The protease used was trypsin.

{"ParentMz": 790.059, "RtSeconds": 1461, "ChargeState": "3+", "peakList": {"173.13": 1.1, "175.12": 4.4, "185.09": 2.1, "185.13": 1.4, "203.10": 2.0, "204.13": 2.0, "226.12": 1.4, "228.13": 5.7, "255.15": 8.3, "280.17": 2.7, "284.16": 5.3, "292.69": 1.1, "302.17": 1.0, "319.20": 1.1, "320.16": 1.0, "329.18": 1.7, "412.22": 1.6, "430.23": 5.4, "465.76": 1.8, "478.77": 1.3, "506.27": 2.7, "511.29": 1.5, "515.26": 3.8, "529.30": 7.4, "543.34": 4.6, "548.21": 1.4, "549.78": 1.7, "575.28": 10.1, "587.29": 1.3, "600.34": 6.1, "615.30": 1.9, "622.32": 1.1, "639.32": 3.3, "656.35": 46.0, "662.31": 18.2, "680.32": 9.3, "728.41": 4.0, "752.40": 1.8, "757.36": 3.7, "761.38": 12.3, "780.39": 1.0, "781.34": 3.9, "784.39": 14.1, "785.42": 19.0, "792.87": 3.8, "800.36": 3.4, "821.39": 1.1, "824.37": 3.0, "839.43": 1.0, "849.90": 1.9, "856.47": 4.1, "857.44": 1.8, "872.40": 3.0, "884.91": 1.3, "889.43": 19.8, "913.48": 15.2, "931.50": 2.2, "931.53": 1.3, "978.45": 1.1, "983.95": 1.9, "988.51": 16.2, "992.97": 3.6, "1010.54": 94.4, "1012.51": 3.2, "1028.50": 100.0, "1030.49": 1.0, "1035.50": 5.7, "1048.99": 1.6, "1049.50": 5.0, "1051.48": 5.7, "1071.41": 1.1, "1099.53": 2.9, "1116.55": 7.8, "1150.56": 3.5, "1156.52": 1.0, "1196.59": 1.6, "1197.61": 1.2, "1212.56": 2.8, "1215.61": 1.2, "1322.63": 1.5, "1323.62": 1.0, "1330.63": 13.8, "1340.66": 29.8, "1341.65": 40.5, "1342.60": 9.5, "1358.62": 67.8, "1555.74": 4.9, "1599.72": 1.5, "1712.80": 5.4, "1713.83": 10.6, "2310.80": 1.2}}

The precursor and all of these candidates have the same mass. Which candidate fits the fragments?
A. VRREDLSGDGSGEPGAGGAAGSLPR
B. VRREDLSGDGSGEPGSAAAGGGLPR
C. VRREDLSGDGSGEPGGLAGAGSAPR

VRREDLSGDGSGEPGAGGAAGSLPR, choice A.

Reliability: confident
Fragment annotation: b9 at 1028.50, y12 at 1010.54, b13 at 1358.62, b5 at 656.35, y16 at 1340.66, y9 at 785.42, y16-NH3++ at 662.31, b8 at 913.48, parent-NH3+++ at 784.39, a13 at 1330.63, y2-NH3 at 255.15, y5 at 529.30, y6 at 600.34, y4-NH3++ at 228.13, y20 at 1712.80, y1 at 175.12, b7 at 856.47, y8 at 728.41, y19++ at 800.36, b5-NH3 at 639.32, b12-NH3 at 1212.56, b12++ at 615.30, b22-NH3++ at 983.95, b6-NH3 at 752.40, int AGSL at 329.18, b23++ at 1048.99, y14 at 1196.59, y16-H2O at 1322.63, y19 at 1599.72, int PGA at 226.12, b19++ at 884.91, b5-NH3++ at 320.16, y16-NH3 at 1323.62, b7-NH3 at 839.43